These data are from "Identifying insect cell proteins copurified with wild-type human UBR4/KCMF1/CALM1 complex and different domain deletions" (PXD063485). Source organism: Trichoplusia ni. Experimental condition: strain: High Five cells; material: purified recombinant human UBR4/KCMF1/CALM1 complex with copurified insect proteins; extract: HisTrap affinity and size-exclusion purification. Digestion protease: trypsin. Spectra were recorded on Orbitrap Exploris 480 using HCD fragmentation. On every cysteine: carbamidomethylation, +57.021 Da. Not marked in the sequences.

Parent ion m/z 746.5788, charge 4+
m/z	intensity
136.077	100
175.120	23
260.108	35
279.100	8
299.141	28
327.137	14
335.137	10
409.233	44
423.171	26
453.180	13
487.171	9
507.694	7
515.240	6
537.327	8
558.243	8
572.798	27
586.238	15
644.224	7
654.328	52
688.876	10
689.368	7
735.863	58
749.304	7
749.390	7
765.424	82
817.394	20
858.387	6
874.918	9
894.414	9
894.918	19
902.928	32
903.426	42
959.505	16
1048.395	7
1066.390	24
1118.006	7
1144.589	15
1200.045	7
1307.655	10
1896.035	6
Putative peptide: VCYYYDSDIGNYYYGQGHPMKPHR [99%]
Theoretical neutral mass: 2982.2854 Da; Bond coverage: 15 of 23; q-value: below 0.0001; Source protein: Histone deacetylase (LOC113496483, A0A7E5VT94); Organism: Trichoplusia ni; Precursor neutral mass: 2982.286 Da; Residues whose order the peaks leave open: V1-C2, D6-D8, G10-N11, G15-Q16, G17-H18, P19-M20, P22-H23
Fragment annotation:
mz,ion
136.08,imm. Y
765.42,y6
735.86,y12++
654.33,y11++
409.23,y3
903.43,y15++ isotope
260.11,b2
902.93,y15++
299.14,internal-YY-CO
572.80,y10++
423.17,b3
1066.39,b8
175.12,y1
817.39,y13++
894.92,y15-NH3++ isotope
959.51,y8
1144.59,y10
586.24,b4
327.14,internal-YY
335.14,internal-GNY
1307.66,y11
894.41,y15-NH3++
487.17,internal-CYY
537.33,y4
558.24,a4
279.10,internal-YD
749.30,b5
1118.01,y19++